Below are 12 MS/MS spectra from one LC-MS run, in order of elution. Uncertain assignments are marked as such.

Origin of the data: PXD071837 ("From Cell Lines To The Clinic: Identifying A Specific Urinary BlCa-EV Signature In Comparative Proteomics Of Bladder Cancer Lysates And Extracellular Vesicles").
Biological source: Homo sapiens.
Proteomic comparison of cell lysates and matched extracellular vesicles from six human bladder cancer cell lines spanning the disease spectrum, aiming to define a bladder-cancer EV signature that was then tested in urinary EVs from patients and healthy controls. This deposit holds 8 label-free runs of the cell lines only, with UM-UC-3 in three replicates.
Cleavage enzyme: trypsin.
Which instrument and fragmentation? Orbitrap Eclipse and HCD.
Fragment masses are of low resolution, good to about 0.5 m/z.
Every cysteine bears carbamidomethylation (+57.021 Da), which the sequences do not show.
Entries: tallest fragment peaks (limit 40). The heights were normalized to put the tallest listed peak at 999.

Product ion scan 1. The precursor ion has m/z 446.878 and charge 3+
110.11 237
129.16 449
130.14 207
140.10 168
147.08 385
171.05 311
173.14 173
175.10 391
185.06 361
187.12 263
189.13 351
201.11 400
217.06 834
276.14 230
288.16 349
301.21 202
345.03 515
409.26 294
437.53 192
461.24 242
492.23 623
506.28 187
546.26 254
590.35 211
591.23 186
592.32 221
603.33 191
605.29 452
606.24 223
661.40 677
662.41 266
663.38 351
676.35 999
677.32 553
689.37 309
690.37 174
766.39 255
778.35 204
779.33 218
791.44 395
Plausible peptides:
  KGNNESYHYAR (confidence 0.75)
  something else (confidence 0.25)
Explained peaks:
175.10 y1
409.26 y3
546.26 y4
778.35 y6-H2O
779.33 y6-NH3
110.11 imm. H

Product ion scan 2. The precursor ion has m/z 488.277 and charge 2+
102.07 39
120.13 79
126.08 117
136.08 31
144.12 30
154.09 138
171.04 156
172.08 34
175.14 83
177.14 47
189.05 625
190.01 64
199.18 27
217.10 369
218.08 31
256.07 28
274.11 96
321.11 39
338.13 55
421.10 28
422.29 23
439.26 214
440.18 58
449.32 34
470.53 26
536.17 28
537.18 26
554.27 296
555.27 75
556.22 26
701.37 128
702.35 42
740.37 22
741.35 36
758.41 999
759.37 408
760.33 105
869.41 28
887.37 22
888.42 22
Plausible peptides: unassigned

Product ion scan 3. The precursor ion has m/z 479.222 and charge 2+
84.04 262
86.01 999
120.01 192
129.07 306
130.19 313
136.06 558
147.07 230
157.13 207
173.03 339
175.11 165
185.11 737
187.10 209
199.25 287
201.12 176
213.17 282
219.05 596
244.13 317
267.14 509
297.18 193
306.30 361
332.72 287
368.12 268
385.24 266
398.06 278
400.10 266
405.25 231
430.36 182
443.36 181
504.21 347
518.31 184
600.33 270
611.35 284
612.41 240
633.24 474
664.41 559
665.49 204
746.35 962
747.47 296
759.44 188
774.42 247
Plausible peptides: unidentified

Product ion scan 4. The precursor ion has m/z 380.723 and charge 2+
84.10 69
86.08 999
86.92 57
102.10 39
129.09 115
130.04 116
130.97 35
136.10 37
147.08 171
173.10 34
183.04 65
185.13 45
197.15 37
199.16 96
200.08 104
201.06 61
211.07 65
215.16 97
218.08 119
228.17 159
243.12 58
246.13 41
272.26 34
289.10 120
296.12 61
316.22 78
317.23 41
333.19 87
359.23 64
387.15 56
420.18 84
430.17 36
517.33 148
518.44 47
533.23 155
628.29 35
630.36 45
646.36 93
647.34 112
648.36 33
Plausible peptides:
  LNIMAAK (confidence 0.98)
Explained peaks:
147.08 y1
218.08 y2
289.10 y3
420.18 y4
533.23 y5
647.34 y6
228.17 b2
129.09 y1-H2O
130.04 y1-NH3
630.36 y6-NH3
211.07 b2-NH3
200.08 a2 or y2-H2O
648.36 y6 13C

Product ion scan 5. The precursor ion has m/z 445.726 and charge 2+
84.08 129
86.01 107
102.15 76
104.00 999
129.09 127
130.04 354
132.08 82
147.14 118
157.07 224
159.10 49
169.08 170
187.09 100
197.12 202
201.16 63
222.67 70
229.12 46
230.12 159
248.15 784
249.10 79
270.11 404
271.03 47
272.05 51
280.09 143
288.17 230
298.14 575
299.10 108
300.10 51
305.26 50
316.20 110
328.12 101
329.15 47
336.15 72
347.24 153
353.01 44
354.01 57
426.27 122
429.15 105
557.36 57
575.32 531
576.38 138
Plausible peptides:
  EWMPVTK (confidence 0.85)
  something else (confidence 0.15)
Explained peaks:
147.14 y1
248.15 y2
347.24 y3
222.67 y4^2
575.32 y5
316.20 b2
129.09 y1-H2O
230.12 y2-H2O
426.27 y4-H2O
557.36 y5-H2O
298.14 b2-H2O
429.15 b3-H2O
102.15 a1
288.17 a2
104.00 imm. M
159.10 imm. W
576.38 y5 13C

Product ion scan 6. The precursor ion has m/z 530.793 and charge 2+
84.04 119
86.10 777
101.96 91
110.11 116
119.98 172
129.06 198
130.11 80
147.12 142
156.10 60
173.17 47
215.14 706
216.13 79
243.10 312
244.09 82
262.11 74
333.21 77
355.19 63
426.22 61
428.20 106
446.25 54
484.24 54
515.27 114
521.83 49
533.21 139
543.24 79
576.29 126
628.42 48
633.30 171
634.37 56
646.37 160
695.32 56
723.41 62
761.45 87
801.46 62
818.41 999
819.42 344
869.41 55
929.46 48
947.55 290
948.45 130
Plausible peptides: no confident match

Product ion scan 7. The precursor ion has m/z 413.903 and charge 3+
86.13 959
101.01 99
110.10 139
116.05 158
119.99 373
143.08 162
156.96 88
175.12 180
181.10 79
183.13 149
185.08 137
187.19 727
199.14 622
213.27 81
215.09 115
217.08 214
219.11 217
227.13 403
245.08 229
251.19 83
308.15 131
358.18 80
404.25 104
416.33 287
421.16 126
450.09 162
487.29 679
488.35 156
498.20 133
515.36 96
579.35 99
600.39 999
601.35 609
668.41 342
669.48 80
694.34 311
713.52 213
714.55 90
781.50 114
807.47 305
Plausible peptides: none found

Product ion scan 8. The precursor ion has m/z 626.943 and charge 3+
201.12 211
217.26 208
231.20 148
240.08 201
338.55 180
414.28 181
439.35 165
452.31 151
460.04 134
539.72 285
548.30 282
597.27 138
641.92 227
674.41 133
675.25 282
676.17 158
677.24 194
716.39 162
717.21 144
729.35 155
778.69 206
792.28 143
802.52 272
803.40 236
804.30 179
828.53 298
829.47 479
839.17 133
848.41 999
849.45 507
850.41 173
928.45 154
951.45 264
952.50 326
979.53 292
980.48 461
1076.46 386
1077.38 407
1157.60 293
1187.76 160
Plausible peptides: unidentified

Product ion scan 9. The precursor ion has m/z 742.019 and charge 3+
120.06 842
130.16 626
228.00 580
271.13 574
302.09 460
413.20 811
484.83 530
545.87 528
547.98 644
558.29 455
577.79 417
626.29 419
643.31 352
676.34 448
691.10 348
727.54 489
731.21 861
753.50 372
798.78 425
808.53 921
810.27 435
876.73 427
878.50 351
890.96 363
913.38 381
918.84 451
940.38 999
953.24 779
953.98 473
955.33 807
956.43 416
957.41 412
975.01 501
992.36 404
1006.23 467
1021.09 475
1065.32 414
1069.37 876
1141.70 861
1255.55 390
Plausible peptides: unidentified

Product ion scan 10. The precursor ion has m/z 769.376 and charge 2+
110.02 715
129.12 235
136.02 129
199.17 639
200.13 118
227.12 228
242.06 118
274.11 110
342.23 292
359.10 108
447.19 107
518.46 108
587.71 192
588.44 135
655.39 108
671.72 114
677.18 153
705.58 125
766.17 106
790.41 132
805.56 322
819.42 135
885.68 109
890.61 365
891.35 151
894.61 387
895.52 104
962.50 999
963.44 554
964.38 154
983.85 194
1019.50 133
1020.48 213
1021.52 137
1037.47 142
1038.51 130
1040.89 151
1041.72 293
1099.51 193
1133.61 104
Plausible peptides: none found

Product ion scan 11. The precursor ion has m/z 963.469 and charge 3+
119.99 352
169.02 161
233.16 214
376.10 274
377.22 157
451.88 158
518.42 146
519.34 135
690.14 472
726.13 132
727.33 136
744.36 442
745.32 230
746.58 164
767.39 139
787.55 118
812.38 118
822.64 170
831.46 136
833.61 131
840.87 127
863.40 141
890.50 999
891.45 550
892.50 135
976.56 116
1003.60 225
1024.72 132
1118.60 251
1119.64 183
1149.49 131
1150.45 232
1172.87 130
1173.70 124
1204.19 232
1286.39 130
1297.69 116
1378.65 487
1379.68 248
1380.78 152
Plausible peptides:
  FFAGSQEPMATFPVPYDLPPELYGSK (confidence 0.90)
Explained peaks:
890.50 y8
1003.60 y9
1118.60 y10
1378.65 y12
690.14 y12^2
1297.69 y24^2
767.39 b7
1149.49 b11-H2O
1150.45 b11-NH3
119.99 imm. F
891.45 y8 13C
1119.64 y10 13C
1379.68 y12 13C

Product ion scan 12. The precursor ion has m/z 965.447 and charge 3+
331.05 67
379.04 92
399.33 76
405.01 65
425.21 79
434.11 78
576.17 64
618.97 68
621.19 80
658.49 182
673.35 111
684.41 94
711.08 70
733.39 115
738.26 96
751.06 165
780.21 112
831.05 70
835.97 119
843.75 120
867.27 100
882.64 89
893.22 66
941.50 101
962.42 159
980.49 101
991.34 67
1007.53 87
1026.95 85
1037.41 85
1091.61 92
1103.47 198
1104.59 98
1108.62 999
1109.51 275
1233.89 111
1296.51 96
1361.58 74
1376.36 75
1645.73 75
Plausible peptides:
  DGSFCPIVMCGDFNSVPGSPLYSFIK (confidence 0.60)
  something else (confidence 0.40)
Explained peaks:
867.27 y7
434.11 y7^2
1108.62 y10
835.97 y15^2
1361.58 y24^2
1007.53 b9
1091.61 y10-NH3
1109.51 y10 13C